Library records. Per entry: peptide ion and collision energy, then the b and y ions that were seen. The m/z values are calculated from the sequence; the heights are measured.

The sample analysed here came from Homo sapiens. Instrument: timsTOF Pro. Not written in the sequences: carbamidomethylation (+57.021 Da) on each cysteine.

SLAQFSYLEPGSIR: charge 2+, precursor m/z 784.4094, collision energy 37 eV
272.1605[59] (b(3)),
375.2350[73] (y(3)),
400.2191[54] (b(4)),
432.2565[100] (y(4)),
529.3093[94] (y(5)),
547.2875[40] (b(5)),
634.3195[34] (b(6)),
658.3519[57] (y(6)),
771.4359[49] (y(7)),
910.4669[8] (b(8)),
934.4993[45] (y(8)),
1021.5313[67] (y(9)),
1039.5095[8] (b(9)),
1168.5997[46] (y(10)),
1393.6998[16] (b(13))

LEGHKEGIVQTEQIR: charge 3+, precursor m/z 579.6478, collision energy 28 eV
243.1339[22] (b(2)),
288.2030[31] (y(2)),
416.2616[44] (y(3)),
432.7323[37] (b(8)^2),
482.2665[31] (b(9)^2),
545.3042[26] (y(4)),
546.2958[34] (b(10)^2),
565.3093[12] (b(5)),
596.8196[20] (b(11)^2),
646.3519[100] (y(5)),
650.8646[32] (y(11)^2),
694.3519[6] (b(6)),
719.3940[22] (y(12)^2),
747.9048[20] (y(13)^2),
751.3734[15] (b(7)),
774.4105[25] (y(6)),
812.4261[33] (y(14)^2),
873.4789[25] (y(7)),
963.5258[11] (b(9)),
1043.5844[5] (y(9)),
1172.6270[14] (y(10))

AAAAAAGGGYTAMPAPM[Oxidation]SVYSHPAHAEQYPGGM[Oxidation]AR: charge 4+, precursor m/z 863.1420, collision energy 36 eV
356.1928[94] (b(5)),
427.2299[46] (b(6)),
484.2514[24] (b(7)),
598.2944[39] (b(9)),
604.2872[84] (y(6)),
862.4053[100] (b(11)),
1064.4829[41] (b(13)),
1161.5358[40] (b(14))

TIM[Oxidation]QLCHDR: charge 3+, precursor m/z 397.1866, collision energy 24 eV
290.1459[28] (y(2)),
294.1214[78] (y(4)^2),
427.2048[30] (y(3)),
488.2104[58] (y(7)^2),
587.2355[79] (y(4)),
700.3195[100] (y(5)),
828.3781[28] (y(6))